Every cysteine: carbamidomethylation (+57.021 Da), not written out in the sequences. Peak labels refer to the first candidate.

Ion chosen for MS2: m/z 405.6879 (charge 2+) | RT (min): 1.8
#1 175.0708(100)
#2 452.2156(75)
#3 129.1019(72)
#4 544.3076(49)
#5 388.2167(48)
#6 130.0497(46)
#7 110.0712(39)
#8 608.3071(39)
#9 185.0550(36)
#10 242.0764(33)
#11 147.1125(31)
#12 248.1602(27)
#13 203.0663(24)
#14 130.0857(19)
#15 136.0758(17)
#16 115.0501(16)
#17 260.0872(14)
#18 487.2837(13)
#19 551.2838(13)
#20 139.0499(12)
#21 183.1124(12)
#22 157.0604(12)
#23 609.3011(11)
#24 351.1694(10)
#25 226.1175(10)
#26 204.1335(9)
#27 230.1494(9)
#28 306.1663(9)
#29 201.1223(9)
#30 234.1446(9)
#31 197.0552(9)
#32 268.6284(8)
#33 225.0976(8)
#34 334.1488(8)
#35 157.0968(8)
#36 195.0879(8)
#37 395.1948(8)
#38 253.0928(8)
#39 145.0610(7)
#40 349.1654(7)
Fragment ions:
147.1125 y1+ +K
248.1602 y2+ +T
395.1948 y3+ +M[Oxidation]
452.2156 y4+ +G
551.2838 y5+ +V
608.3071 y6+ +G
203.0663 b2+ +DS
260.0872 b3+ +G
129.1019 y1-H2O+
130.0857 y1-NH3+
230.1494 y2-H2O+
388.2167 y4-CH4SO+
487.2837 y5-CH4SO+
544.3076 y6-CH4SO+
185.0550 b2-H2O+
242.0764 b3-H2O+
175.0708 a2+
145.0610 internal-SG
157.0968 internal-GV
Proposed sequence: DSGVGM[Oxidation]TK
Estimated confidence: 99%
Modified residues: oxidation on M6 | Molecular formula: C31H55N9O14S | Theoretical neutral mass: 809.3589 Da | Protein match: Hsp90 family chaperone (DASC09_009120, A0AAV5QG49) | Order taken from the database: D1-S2

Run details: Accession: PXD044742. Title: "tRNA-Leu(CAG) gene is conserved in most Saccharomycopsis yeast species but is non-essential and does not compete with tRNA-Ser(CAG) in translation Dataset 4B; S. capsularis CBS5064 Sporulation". The sample under study is from Saccharomycopsis capsularis. Recorded for this sample: strain: CBS 5064; material: cells; treatment: sporulation conditions; medium: YM agar; time: 24 days at 25 °C. Proteins were subjected to digestion with trypsin. Fragmentation was carried out by HCD, with Q Exactive as the instrument.